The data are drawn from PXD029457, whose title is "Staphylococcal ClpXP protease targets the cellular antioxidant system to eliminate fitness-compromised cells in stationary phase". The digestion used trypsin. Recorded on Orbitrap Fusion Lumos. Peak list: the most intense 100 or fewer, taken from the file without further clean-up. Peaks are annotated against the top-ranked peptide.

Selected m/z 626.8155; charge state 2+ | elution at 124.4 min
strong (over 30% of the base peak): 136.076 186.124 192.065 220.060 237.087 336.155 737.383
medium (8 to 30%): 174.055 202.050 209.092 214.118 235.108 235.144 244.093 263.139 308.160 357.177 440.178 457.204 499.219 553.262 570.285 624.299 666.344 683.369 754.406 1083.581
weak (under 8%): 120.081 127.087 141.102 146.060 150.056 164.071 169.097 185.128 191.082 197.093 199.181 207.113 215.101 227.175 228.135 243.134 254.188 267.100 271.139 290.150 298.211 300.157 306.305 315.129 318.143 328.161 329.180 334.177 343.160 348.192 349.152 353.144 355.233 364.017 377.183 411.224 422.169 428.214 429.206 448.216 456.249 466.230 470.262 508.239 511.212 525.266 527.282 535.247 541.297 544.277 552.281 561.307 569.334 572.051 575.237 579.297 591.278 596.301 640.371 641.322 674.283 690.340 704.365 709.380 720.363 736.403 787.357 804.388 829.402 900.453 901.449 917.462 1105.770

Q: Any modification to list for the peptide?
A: Yes: dioxidation on W11.

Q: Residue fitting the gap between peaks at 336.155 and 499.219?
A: The residue matching the gap of 163.064 is tyrosine (Y), residue mass 163.063.

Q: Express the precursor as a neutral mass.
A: In daltons, 1251.616, from (m/z − 1.00728) × 2.

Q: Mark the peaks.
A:
237.087	y1
336.155	y2
499.219	y3
214.118	b2
271.139	b3
328.161	b4
457.204	b5
570.285	b6
683.369	b7
754.406	b8
917.462	b9
318.143	y2-H2O
197.093	b2-NH3
440.178	b5-NH3
552.281	b6-H2O
553.262	b6-NH3
666.344	b7-NH3
736.403	b8-H2O
737.383	b8-NH3
900.453	b9-NH3
186.124	a2
429.206	a5
185.128	IA internal
199.181	II-CO internal
207.113	AY-CO internal
227.175	II internal
235.108	AY internal
235.144	YV-CO internal
243.134	EI internal
244.093	GGE internal
263.139	YV internal
298.211	IIA internal
300.157	GEI internal
334.177	AYV internal
343.160	VGGE internal
348.192	IAY internal
357.177	GGEI internal
136.076	Y immonium
901.449	b9-NH3 isotope

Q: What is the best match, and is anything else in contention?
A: NVGGEIIAYVW[Dioxidation]
Certainty: fairly high
Alternatives: none found

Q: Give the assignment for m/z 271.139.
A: Assignment for m/z 271.139: b3, i.e. the first 3 residues (NVG), charge 1+.

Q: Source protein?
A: Small ribosomal subunit protein uS8 (rpsH, P66629), residues 122 to 132.

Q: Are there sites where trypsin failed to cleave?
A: Zero.

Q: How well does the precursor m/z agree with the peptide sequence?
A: The error is +2.3 ppm, given a calculated m/z of 626.8141.